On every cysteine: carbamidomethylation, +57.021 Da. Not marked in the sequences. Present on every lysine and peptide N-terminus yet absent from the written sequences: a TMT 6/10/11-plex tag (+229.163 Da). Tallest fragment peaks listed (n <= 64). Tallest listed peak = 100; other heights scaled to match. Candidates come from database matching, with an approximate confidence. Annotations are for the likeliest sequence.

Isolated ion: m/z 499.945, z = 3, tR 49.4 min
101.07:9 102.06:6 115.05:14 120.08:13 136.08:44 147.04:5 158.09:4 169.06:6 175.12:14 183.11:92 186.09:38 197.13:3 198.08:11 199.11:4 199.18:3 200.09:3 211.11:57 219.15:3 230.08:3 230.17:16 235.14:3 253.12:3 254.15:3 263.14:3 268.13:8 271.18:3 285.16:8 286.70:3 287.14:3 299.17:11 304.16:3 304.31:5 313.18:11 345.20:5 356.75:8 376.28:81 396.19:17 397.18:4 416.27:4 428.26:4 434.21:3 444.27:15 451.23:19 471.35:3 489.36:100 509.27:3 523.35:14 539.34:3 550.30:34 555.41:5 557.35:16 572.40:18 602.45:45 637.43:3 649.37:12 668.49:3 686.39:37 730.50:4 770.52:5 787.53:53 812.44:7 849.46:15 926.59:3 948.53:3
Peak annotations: 175.12: y(1), 304.16: y(2), 451.23: y(3), 550.30: y(4), 649.37: y(5), 812.44: y(6), 345.20: b(1), 444.27: b(2), 557.35: b(3), 686.39: b(4), 849.46: b(5), 948.53: b(6), 158.09: y(1)-NH3, 287.14: y(2)-NH3, 434.21: y(3)-NH3, 539.34: b(3)-H2O, 416.27: a(2), 102.06: imm E, 120.08: imm F, 136.08: imm Y, 230.17: intact tag
Proposed peptide: DVLEYVVFER (99%)
Chemical formula: C67[13C]4H109N14[15N]O20
Calculated monoisotopic mass: 1496.8078 Da
Matched intensity: 29%
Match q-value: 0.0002

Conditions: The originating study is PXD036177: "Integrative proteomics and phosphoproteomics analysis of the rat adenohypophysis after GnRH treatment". Organism: Rattus norvegicus. The sample: material: adenohypophysis; multiplexed conditions: negative control and GnRH (gonadorelin) treated. Proteins were subjected to digestion with trypsin. Fragment spectra were generated by HCD and measured on Q Exactive HF.